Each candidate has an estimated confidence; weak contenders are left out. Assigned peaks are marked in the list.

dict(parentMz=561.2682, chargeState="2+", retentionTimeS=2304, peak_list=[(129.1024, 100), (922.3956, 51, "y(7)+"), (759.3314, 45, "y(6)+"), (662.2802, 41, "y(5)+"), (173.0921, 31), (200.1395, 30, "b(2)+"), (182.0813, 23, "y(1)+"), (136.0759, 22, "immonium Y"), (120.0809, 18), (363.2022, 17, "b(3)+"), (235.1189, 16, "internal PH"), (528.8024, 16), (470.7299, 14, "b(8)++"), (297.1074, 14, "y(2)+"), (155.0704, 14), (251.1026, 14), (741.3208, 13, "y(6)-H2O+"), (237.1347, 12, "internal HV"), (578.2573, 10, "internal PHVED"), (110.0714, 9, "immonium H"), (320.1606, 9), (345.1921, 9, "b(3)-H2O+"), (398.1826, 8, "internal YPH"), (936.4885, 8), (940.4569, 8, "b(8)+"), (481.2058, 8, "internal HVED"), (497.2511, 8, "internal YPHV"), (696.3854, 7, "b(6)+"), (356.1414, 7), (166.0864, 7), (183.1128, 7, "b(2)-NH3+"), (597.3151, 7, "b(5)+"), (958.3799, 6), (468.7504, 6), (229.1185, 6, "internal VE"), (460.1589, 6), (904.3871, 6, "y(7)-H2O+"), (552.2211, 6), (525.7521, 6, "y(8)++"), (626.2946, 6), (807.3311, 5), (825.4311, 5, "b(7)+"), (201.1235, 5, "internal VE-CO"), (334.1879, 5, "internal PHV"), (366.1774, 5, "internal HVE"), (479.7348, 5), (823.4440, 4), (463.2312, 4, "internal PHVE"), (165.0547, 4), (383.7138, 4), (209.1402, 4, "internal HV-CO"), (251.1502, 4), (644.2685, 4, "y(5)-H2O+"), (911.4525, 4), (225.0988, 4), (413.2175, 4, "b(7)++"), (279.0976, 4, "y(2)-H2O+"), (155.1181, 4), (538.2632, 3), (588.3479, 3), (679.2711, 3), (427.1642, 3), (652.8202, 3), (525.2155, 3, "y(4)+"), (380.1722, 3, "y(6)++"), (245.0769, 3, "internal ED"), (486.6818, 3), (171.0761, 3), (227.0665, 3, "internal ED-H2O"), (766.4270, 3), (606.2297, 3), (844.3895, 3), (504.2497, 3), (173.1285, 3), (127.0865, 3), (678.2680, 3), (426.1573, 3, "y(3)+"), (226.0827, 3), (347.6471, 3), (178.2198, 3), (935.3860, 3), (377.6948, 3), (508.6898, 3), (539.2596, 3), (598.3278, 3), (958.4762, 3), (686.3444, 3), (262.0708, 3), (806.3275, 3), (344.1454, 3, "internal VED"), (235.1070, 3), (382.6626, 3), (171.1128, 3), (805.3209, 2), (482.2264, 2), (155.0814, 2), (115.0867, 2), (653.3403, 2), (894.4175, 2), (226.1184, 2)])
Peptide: AKYPHVEDY - secure, 99%
Modifications: none | Theoretical neutral mass: 1120.5189 Da | Precursor mass error: +2.6 ppm | Explained intensity: 54% | Bonds covered: 8 of 8 | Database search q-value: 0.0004 | Organism: Homo sapiens | Observed mass: 1120.522 Da | Residues the ladder does not order: none

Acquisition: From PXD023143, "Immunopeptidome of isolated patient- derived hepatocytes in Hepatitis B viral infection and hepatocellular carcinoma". Organism: Homo sapiens. Sample conditions: extract: HLA-I bound peptides (immunoprecipitation). Sample preparation did not include digestion with a protease. Acquisition details: instrument Orbitrap Fusion Lumos, fragmentation HCD.